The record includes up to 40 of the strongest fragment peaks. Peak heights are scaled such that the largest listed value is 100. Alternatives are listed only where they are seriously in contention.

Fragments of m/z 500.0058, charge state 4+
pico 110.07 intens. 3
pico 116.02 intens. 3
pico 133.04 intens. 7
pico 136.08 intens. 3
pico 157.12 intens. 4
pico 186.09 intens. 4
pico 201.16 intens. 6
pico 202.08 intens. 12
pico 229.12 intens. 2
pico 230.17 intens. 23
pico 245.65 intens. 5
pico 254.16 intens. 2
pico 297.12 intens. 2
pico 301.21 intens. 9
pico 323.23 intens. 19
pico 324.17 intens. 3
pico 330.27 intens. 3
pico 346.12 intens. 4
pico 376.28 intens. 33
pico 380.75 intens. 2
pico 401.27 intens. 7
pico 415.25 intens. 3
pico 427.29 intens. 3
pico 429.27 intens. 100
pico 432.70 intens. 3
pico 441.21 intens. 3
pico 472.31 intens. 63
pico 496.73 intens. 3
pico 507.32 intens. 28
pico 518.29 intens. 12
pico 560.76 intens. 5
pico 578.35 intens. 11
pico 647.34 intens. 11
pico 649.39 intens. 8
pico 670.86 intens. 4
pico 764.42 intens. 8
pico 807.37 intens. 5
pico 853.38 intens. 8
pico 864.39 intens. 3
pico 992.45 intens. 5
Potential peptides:
1. K(tmt)C(cam)EC(cam)GQQLDAAMK(tmt) (good)
PTMs: a TMT 6/10/11-plex tag on K1, carbamidomethylation on C2, carbamidomethylation on C4 and a TMT 6/10/11-plex tag on K13; Calculated mass: 1995.9946 Da; Backbone bonds with an ion: 11 of 12; Measured neutral mass: 1995.994 Da
Marked peaks: 133.04: imm C(cam), 230.17: intact tag, 254.16: y2(2+), 324.17: b3(2+), 330.27: a1, 346.12: int(C(cam)GQ), 376.28: y1, 432.70: b5(2+), 496.73: b6(2+), 507.32: y2, 518.29: b2, 560.76: b7(2+), 578.35: y3, 647.34: b3, 649.39: y4, 764.42: y5, 807.37: b4, 864.39: b5, 992.45: b6

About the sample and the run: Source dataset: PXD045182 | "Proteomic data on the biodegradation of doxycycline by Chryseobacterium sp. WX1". The sample originates from Chryseobacterium sp. P567. Sample details: strain: WX1; material: cells; time: 24 h; medium: doxycycline degradation medium. The sample was digested using trypsin. The measurements used Orbitrap Exploris 480 as the mass spectrometer and HCD for fragmentation.